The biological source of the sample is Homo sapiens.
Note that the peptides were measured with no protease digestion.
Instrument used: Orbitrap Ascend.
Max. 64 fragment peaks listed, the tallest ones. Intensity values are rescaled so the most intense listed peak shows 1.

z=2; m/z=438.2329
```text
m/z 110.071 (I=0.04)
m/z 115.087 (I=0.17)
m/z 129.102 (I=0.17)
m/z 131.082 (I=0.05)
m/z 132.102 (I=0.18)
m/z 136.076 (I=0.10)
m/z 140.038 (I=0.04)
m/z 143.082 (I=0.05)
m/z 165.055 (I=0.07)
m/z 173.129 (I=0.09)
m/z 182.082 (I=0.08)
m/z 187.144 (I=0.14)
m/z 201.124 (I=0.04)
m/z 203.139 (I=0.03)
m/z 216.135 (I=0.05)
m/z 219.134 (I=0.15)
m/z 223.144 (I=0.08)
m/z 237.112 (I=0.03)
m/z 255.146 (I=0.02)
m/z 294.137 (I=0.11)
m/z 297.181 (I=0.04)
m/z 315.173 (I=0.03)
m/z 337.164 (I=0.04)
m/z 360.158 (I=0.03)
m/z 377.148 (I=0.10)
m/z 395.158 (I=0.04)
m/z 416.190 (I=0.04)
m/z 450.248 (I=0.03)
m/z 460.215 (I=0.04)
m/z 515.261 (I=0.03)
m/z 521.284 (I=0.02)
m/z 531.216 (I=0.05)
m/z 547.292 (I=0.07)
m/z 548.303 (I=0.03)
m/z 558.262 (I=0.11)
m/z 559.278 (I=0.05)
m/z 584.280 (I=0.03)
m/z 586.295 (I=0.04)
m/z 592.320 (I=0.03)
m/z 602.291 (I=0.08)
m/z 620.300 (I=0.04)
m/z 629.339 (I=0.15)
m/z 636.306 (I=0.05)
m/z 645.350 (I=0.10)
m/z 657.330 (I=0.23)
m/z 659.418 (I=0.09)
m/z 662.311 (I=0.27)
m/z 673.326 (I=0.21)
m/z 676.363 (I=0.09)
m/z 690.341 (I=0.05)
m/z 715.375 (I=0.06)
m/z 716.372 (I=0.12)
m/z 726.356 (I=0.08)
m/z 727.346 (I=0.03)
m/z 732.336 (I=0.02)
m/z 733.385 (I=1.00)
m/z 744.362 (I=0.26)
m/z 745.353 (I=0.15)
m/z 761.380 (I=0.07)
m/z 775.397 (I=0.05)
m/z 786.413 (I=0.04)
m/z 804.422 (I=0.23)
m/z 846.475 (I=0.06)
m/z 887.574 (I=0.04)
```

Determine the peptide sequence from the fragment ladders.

The precursor, m/z 438.2329 with charge state 2+, has neutral mass 874.451 Da.

y series, read from the C-terminus, starting from water plus a proton (19.018):
y1 132.102: +113.084 = L/I
y2 219.134: +87.032 = S
y? 676.363: +457.229 = a stretch that the mass alone does not identify
y? 733.385: +57.022 = G
y? 804.422: +71.037 = A
Whole peptide (MH+) minus the last y ion: 71.04 = A

b ions, from the N-terminus, starting at a proton (1.007):
b2 143.082: +142.075 = perhaps A + A
b? 558.262: +415.180 = a stretch that the mass alone does not identify
b? 657.330: +99.068 = V
b? 744.362: +87.032 = S
Mass difference, last b ion to MH+ minus H2O: 113.09 = L/I

The complement of y 676.363 lies 358.16 from b 558.262: a stretch that the mass alone does not identify

Result: AAG(358.16 Da)VSL, incomplete where a mass is shown. L = Leu or Ile.

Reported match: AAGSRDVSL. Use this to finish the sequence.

358.16: SRD, 358.160 by calculation
Calculated mass 874.451 Da; observed 874.451 Da.

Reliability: 0.99
Identified fragments:
ion	m/z
a2	115.09
y1	132.10
b2	143.08
y2-H2O	201.12
y2	219.13
int GSRD	416.19
b6	558.26
a7	629.34
b7	657.33
y6	676.36
y7-H2O	715.38
a8	716.37
b8-H2O	726.36
y7	733.39
b8	744.36
y8-H2O	786.41
y8	804.42